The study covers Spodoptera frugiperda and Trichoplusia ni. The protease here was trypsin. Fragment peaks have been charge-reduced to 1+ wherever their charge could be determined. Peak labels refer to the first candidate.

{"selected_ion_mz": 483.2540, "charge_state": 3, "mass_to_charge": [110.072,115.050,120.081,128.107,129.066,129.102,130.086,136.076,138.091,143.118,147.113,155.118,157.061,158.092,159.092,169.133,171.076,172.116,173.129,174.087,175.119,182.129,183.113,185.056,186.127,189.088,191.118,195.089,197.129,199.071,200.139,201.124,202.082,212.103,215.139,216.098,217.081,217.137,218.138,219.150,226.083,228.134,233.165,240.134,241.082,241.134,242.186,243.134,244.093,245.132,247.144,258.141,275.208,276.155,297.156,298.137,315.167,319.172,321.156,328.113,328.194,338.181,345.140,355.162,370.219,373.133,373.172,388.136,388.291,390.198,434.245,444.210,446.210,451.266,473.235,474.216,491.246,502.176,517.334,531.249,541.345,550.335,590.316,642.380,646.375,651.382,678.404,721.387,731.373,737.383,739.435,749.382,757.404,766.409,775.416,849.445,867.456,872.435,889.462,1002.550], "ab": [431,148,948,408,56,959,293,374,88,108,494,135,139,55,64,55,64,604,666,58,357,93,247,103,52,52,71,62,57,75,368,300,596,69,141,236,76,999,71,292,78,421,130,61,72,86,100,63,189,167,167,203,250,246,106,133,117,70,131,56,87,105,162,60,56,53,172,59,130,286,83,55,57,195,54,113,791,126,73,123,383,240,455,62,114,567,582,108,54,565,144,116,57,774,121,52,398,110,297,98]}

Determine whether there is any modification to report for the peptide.
No.

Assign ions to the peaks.
147.113 -> y1 | 275.208 -> y2 | 388.291 -> y3 | 517.334 -> y4 | 646.375 -> y5 | 775.416 -> y6 | 889.462 -> y7 | 1002.550 -> y8 | 245.132 -> b2 | 446.210 -> b4 | 129.102 -> y1-H2O | 130.086 -> y1-NH3 | 757.404 -> y6-H2O | 872.435 -> y7-NH3 | 217.137 -> a2 | 218.138 -> a2 isotope

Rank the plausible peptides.
MLSNINEEELKK
Assignment confidence: near certain, 99%